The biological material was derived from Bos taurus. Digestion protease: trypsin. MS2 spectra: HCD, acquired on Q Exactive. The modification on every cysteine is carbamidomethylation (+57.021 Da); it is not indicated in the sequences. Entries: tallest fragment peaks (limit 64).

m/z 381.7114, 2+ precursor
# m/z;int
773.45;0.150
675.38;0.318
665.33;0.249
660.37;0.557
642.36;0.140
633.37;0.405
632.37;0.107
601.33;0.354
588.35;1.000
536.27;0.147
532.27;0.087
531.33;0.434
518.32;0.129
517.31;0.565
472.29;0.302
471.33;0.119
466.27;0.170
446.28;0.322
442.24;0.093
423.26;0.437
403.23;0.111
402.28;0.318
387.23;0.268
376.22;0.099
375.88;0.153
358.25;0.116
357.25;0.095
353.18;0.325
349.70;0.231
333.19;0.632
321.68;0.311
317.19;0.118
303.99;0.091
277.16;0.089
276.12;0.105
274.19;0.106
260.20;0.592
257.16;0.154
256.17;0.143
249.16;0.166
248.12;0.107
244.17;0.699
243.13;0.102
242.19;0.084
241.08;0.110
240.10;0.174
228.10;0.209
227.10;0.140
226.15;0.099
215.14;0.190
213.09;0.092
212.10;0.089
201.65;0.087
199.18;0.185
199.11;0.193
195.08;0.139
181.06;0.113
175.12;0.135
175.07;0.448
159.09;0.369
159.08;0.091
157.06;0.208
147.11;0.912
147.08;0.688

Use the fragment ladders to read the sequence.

The uncharged mass of the precursor at m/z 381.7114 (2+) is 761.408 Da.

y ions: C-terminus first, starting mass water plus a proton (19.018):
y1 147.11: +128.09 = K
y2 333.19: +186.08 = W
y3 446.28: +113.09 = L/I
y4 517.31: +71.03 = A
y5 588.35: +71.04 = A
y6 675.38: +87.03 = S
Subtract the last y ion from the whole peptide (MH+): 87.04 = S

Match: SSAALWK, calculated mass 761.407 Da. The masses do not tell L from I, so that choice is not read from the ladders.

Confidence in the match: 0.99
Fragment annotation: 147.08 -> a(2); 147.11 -> y(1); 157.06 -> b(2)-H2O; 159.09 -> imm W; 175.07 -> b(2); 228.10 -> b(3)-H2O; 256.17 -> int(AAL); 333.19 -> y(2); 442.24 -> int(AALW); 446.28 -> y(3); 517.31 -> y(4); 588.35 -> y(5); 675.38 -> y(6)